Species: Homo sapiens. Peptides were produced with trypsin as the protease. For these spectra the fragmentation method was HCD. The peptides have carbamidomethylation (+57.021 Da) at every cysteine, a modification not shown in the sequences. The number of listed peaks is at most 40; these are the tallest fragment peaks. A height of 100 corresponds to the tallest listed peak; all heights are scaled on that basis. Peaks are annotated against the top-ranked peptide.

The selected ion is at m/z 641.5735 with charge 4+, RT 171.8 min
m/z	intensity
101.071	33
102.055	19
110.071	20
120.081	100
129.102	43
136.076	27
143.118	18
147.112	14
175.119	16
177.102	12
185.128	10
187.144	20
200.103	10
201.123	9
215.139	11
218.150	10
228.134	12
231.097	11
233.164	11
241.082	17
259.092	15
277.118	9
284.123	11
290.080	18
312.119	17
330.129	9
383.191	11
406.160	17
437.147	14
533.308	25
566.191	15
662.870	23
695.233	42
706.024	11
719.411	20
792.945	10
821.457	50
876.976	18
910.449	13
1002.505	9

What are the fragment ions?
imm(Q) 101.071 | imm(E) 102.055 | imm(H) 110.071 | imm(F) 120.081 | y1-H2O+ 129.102 | y1+ 147.112 | y2-NH3+ 201.123 | y2+ 218.150 | int VQ 228.134 | int EE-CO 231.097 | int EE-H2O 241.082 | int EE 259.092 | int EF 277.118 | b2+ 290.080 | int EFE 406.160 | b3+ 437.147 | y5+ 533.308 | b4+ 566.191 | y12++ 662.870 | b5+ 695.233 | y13++ 719.411 | y14++ 792.945 | y15++ 821.457 | y16-NH3++ 876.976

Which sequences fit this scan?
CEFEEVQGFLDQVAHKLPFAAK
Posterior probability: 99%
Next best: n/a

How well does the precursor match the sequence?
Error in ppm: +2.8 (calculated m/z 641.5717).

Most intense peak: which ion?
At m/z 120.081 the ion is imm(F), which denotes the immonium ion of phenylalanine.

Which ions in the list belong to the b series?
b2, b3, b4 and b5.

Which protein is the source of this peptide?
Large ribosomal subunit protein uL16m (MRPL16, Q9NX20), residues 167 to 188.